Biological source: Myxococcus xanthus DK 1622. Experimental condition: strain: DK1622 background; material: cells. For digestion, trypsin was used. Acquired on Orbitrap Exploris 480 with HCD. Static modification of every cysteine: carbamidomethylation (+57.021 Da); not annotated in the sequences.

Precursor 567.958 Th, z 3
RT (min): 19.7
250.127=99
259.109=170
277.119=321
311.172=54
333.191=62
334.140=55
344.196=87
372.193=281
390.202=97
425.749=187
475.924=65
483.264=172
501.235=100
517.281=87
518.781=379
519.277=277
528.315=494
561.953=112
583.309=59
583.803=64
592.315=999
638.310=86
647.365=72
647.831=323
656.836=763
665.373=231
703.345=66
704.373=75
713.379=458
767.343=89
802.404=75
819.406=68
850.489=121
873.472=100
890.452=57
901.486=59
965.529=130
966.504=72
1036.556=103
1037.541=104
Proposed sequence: EFLEFADGKHPNVAK
Conf.: 0.99
Mods: none; Elemental formula: C78H116N20O23; Monoisotopic mass: 1700.8522 Da; Taxon: Myxococcus xanthus; Precursor neutral mass: 1700.852 Da
Fragment assignments:
| m/z | ion |
|---|---|
| 528.315 | y5 |
| 665.373 | y6 |
| 333.191 | y6^2+ |
| 850.489 | y8 |
| 425.749 | y8^2+ |
| 483.264 | y9^2+ |
| 1036.556 | y10 |
| 518.781 | y10^2+ |
| 592.315 | y11^2+ |
| 656.836 | y12^2+ |
| 713.379 | y13^2+ |
| 475.924 | y13^3+ |
| 277.119 | b2 |
| 390.202 | b3 |
| 583.309 | y11-18^2+ |
| 583.803 | y11-17^2+ |
| 647.831 | y12-18^2+ |
| 704.373 | y13-18^2+ |
| 259.109 | b2-18 |
| 372.193 | b3-18 |
| 501.235 | b4-18 |
| 561.953 | parent-18^3+ |
| 311.172 | int. PNV |
| 334.140 | int. FAD |